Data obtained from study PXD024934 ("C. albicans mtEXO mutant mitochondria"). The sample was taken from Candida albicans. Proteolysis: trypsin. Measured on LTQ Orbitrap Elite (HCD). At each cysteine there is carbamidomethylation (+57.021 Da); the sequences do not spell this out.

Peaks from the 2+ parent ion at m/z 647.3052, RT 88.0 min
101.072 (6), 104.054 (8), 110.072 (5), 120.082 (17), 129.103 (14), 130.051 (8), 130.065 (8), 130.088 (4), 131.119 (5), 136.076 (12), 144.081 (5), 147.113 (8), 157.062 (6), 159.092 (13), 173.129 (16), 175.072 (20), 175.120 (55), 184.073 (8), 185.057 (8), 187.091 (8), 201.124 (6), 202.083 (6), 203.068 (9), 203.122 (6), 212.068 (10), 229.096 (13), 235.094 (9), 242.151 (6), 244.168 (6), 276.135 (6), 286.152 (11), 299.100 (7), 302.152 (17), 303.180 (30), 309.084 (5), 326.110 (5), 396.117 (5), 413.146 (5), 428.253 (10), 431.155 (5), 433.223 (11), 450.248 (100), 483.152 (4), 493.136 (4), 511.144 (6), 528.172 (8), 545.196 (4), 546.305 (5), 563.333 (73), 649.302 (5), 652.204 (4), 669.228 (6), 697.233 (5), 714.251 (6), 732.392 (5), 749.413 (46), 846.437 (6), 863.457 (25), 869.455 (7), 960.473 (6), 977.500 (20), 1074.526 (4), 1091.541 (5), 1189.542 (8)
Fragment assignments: 175.120 y1; 303.180 y2; 450.248 y3; 563.333 y4; 749.413 y5; 863.457 y6; 977.500 y7; 1091.541 y8; 203.068 b2; 431.155 b4; 545.196 b5; 286.152 y2-NH3; 433.223 y3-NH3; 546.305 y4-NH3; 732.392 y5-NH3; 846.437 y6-NH3; 960.473 y7-NH3; 1074.526 y8-NH3; 185.057 b2-H2O; 299.100 b3-H2O; 413.146 b4-H2O; 528.172 b5-NH3; 714.251 b6-NH3; 175.072 a2; 184.073 SN-H2O internal; 202.083 SN internal; 229.096 NN internal; 276.135 FQ internal; 101.072 imm(Q); 120.082 imm(F); 159.092 imm(W)
Peptide call: DSNNNWIFQR
Match confidence: high
PTMs: none; Molecular formula: C56H80N18O18; Matched intensity: 69%; Cleavages seen: 8 of 9; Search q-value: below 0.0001; Taxon: Candida albicans; Precursor neutral mass: 1292.596 Da